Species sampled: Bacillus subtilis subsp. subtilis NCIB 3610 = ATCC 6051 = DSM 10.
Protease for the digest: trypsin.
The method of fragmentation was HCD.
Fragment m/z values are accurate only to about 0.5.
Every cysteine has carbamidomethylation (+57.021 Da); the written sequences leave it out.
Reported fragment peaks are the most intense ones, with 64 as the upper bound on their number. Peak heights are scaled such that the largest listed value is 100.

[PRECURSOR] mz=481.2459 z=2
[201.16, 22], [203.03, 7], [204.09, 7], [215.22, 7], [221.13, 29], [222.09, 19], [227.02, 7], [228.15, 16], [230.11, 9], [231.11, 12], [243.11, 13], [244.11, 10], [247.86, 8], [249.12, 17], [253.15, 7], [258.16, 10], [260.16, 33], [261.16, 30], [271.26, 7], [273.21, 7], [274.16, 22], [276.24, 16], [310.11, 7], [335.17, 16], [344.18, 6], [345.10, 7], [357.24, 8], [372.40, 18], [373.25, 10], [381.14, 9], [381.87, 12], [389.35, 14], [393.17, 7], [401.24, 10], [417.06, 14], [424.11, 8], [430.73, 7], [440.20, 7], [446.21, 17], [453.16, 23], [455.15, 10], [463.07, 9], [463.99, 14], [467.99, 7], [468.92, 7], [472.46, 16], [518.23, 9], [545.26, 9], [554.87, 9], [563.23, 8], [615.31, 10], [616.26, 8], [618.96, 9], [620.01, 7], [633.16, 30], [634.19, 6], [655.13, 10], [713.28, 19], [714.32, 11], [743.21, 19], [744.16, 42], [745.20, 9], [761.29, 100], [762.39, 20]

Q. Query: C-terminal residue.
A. K, lysine.

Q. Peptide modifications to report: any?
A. No modifications to list.

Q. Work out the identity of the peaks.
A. 276.24 y2 | 389.35 y3 | 518.23 y4 | 633.16 y5 | 761.29 y6 | 430.73 y7 2+ | 201.16 b2 | 258.16 y2-H2O | 472.46 prec-H2O 2+ | 634.19 y5 13C | 762.39 y6 13C

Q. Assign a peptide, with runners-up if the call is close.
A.
1. TVQDELEK [confident, 99%]

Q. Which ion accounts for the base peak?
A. You are looking at y6 at m/z 761.29, which corresponds to the last 6 residues (QDELEK), charge 1+.